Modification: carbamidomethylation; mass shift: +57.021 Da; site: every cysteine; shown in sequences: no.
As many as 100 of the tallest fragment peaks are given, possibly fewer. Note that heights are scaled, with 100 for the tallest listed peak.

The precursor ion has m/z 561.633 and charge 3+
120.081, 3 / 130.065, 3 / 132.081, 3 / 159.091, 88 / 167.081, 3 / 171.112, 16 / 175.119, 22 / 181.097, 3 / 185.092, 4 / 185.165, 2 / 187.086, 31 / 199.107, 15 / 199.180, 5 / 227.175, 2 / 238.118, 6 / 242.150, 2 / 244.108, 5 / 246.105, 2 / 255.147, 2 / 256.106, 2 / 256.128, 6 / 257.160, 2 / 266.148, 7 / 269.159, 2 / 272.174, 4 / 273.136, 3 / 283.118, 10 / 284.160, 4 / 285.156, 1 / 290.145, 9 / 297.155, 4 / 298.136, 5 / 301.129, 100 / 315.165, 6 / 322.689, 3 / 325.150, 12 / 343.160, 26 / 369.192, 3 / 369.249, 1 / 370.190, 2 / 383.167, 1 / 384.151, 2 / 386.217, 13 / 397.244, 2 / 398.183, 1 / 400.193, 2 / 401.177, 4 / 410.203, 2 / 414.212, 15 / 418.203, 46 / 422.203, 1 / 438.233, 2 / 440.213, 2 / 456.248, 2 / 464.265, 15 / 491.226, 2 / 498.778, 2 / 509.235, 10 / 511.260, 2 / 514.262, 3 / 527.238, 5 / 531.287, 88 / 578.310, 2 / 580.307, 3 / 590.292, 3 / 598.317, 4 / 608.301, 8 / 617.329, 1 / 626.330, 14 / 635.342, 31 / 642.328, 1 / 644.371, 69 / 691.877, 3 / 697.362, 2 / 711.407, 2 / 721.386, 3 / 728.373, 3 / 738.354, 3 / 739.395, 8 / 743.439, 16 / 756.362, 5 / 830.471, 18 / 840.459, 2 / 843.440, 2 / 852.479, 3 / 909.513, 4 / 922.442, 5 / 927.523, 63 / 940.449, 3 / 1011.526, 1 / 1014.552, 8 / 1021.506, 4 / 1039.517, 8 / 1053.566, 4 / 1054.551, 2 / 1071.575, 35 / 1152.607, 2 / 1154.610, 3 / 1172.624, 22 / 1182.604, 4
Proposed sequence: GGWLPTGSPSVILQDR - 99%
Bonds covered: 13 of 15
Fragment annotation: 159.09: Imm-W; 167.08: internal SP-H2O; 171.11: internal PT-CO; 175.12: y(1); 181.10: internal PT-H2O; 185.09: internal SP; 199.11: internal PT; 199.18: internal IL-CO; 227.18: internal IL; 238.12: internal PTG-H2O; 242.15: internal LQ; 244.11: internal GW; 246.11: internal TGS; 256.13: internal PTG; 266.15: y(4) 2+; 273.14: a(3); 283.12: b(3)-H2O; 284.16: internal PSV; 290.15: y(2); 301.13: b(3); 322.69: y(5) 2+; 343.16: internal PTGS; 386.22: a(4); 397.24: internal PSVI; 400.19: y(3)-H2O; 401.18: y(3)-NH3; 414.21: b(4); 418.20: y(3); 440.21: internal PTGSP; 464.27: y(8) 2+; 498.78: y(9)-H2O 2+; 511.26: b(5); 514.26: y(4)-NH3; 531.29: y(4); 626.33: y(12)-H2O 2+; 635.34: y(12) 2+; 644.37: y(5); 691.88: y(13) 2+; 728.37: a(8); 738.35: b(8)-H2O; 743.44: y(6); 756.36: b(8); 830.47: y(7); 909.51: y(8)-H2O; 922.44: b(10)-H2O; 927.52: y(8); 940.45: b(10); 1011.53: a(11); 1014.55: y(9); 1021.51: b(11)-H2O; 1039.52: b(11); 1053.57: y(10)-H2O; 1054.55: y(10)-NH3; 1071.58: y(10); 1152.61: b(12); 1154.61: y(11)-H2O; 1172.62: y(11)

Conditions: Species of origin: Homo sapiens. The protease here was trypsin. The experiment used HCD for fragmentation.